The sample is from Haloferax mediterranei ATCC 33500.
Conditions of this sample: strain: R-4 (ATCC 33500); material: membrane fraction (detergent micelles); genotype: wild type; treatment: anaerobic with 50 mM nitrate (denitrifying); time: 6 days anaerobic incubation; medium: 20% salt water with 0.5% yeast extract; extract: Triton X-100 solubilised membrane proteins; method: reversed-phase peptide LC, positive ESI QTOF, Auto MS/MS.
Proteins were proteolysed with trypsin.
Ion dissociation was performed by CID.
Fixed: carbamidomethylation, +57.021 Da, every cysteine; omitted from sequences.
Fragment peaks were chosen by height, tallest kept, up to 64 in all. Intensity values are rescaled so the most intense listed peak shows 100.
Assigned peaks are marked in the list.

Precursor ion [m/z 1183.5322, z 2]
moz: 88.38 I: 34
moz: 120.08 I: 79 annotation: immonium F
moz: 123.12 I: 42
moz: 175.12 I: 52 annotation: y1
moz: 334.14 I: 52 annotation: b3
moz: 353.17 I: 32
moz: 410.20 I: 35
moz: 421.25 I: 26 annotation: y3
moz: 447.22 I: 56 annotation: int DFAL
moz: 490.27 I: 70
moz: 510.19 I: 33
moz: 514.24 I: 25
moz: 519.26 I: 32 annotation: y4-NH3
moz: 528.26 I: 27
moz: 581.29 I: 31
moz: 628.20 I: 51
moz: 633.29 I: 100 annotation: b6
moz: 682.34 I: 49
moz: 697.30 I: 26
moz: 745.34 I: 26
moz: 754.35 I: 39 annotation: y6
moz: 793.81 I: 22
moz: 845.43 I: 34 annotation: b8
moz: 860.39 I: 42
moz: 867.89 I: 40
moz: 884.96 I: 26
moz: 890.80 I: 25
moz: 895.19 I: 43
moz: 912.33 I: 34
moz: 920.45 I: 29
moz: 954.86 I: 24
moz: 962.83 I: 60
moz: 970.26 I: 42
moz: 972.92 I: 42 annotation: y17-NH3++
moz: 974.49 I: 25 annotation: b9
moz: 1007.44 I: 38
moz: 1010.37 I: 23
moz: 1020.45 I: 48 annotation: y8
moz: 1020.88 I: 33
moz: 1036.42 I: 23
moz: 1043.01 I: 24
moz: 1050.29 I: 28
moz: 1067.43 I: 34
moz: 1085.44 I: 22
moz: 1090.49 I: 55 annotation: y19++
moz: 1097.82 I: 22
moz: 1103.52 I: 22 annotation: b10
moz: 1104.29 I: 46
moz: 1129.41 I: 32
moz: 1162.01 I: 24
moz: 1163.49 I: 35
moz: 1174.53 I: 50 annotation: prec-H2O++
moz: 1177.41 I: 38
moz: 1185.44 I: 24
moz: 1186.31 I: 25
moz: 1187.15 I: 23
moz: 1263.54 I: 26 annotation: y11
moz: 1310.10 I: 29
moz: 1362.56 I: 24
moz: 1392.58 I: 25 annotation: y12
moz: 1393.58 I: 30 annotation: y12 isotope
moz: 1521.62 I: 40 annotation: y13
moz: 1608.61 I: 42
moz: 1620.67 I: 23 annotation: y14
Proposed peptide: ADFALDLVEEGGEHEMSDVFR
Confidence in the match: almost certain, 98%
Calculated mass: 2365.0532 Da
Error: -1.4 ppm
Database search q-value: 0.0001
Precursor neutral mass: 2365.050 Da